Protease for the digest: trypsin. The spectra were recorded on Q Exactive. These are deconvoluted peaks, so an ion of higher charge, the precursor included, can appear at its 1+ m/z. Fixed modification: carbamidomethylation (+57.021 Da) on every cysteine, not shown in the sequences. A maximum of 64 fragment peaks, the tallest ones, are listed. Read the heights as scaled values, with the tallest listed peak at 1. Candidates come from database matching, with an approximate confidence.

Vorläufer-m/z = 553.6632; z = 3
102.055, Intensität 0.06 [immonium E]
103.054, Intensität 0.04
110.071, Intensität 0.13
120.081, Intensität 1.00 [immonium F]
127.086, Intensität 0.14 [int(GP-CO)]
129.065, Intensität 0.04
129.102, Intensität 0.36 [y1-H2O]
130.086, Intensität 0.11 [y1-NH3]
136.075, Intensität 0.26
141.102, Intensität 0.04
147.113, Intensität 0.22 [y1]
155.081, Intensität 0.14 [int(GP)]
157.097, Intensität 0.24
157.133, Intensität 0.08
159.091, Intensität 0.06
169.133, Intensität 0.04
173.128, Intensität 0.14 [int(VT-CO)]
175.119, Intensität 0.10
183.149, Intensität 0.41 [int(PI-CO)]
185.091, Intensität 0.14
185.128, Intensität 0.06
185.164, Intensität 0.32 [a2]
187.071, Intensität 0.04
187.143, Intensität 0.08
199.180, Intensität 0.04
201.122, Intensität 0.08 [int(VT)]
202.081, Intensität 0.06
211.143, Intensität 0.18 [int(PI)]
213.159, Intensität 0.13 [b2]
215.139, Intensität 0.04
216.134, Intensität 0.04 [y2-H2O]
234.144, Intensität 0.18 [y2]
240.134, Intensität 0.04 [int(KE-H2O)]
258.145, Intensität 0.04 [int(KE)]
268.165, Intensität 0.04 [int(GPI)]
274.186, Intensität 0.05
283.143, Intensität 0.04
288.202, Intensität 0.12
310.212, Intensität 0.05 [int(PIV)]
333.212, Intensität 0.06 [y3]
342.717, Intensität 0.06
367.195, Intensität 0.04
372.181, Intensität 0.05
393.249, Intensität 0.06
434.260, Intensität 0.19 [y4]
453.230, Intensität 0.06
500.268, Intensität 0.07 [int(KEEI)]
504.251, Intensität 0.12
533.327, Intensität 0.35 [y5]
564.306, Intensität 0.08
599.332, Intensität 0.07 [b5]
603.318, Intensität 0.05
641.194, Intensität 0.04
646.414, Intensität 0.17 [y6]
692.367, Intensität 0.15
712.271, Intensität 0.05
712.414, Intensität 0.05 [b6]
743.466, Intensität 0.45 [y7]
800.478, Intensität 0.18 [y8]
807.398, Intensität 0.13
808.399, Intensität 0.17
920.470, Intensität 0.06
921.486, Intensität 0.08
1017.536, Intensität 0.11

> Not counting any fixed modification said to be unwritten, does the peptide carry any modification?
No, nothing to report.

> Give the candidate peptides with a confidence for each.
  IVKEEIFGPIVTVSK | 99%

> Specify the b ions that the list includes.
b2, b5 and b6.

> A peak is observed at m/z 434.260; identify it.
For m/z 434.260, the assignment is y4: the last 4 residues (TVSK), charge 1+.